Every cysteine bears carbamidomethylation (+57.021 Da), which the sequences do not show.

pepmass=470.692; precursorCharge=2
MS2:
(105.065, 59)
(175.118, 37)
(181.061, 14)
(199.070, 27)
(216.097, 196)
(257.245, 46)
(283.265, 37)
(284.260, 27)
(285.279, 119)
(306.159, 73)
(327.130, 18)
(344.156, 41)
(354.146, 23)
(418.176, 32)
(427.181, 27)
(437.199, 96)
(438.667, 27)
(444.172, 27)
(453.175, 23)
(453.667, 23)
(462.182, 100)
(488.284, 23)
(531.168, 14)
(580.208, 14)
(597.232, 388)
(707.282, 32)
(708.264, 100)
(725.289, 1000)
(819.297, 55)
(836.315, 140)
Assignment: SQQCMMR
Match confidence: 0.99
Modifications: only the fixed ones; Elemental formula: C34H61N13O12S3; Intensity explained: 80%; Bond coverage: 6 of 6; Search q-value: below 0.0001; Neutral mass: 939.369 Da; Order not shown by the fragments: none
Peak labels:
mz,ion
175.118,y1
306.159,y2
437.199,y3
597.232,y4
725.289,y5
427.181,y6^2
216.097,b2
344.156,b3
580.208,y4-NH3
708.264,y5-NH3
836.315,y6-NH3
199.070,b2-NH3
327.130,b3-NH3
462.182,p-NH3^2

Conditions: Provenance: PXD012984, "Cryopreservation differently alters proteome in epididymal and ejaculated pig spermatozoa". Taxonomy: Sus scrofa domesticus. Sample conditions: material: spermatozoa. Proteolysis was carried out with trypsin. Instrument used: TripleTOF 5600.